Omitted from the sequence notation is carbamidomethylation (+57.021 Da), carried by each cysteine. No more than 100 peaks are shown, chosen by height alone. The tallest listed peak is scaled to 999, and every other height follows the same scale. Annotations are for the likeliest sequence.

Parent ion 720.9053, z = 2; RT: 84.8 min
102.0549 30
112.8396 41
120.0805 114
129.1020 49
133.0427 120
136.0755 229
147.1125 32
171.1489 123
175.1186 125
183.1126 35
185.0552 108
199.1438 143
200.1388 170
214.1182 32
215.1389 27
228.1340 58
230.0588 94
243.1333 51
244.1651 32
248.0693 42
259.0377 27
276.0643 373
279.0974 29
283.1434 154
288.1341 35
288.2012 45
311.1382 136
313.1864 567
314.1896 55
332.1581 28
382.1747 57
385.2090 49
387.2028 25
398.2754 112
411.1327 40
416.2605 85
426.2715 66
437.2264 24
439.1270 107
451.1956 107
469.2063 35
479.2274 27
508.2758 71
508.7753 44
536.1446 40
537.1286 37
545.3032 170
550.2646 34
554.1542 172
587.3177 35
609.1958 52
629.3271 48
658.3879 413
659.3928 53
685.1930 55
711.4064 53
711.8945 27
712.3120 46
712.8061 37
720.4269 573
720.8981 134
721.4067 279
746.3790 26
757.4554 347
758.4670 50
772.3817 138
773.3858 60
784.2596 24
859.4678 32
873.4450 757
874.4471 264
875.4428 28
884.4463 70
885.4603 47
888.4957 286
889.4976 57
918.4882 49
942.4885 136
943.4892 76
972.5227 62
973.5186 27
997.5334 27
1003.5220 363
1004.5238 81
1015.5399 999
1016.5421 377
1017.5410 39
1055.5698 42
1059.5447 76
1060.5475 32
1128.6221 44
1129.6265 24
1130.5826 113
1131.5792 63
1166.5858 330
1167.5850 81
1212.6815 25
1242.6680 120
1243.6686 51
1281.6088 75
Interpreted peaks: y9 = 1015.5399 | b3 = 313.1864 | y9 isotope = 1016.5421 | b2 = 199.1438 | a2 = 171.1489 | y11 = 1242.6680 | a4 = 398.2754 | y9++ = 508.2758 | b4 = 426.2715 | b3 isotope = 314.1896 | y11 isotope = 1243.6686 | IPSS internal = 385.2090 | y8 = 918.4882 | y9++ isotope = 508.7753 | y10 = 1128.6221 | y9 2nd isotope = 1017.5410 | immonium E = 102.0549 | precursor-H2O++ = 711.8945 | y9-H2O = 997.5334 | y10 isotope = 1129.6265
Match: VVNIPSSVRLEDL
Estimated probability: 90%
Other candidates: none close
Molecular formula: C63H109N17O21
Likely also present: CDYDMVLEQLR [z=2] - y1 = 175.1186 | b2 = 276.0643 | y2 = 288.2012 | y3 = 416.2605 | b3 = 439.1270 | y4 = 545.3032 | b4 = 554.1542 | y5 = 658.3879 | b5 = 685.1930 | y6 = 757.4554 | b6 = 784.2596 | y7 = 888.4957 | y8 = 1003.5220 | y9 = 1166.5858 | y10 = 1281.6088

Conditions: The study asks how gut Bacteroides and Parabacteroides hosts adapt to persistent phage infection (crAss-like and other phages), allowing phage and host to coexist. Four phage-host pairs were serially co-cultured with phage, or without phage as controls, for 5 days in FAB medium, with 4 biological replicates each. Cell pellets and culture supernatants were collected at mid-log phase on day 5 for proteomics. The proteins were cleaved with trypsin. Note that the data were acquired on Orbitrap Exploris 480 with HCD fragmentation.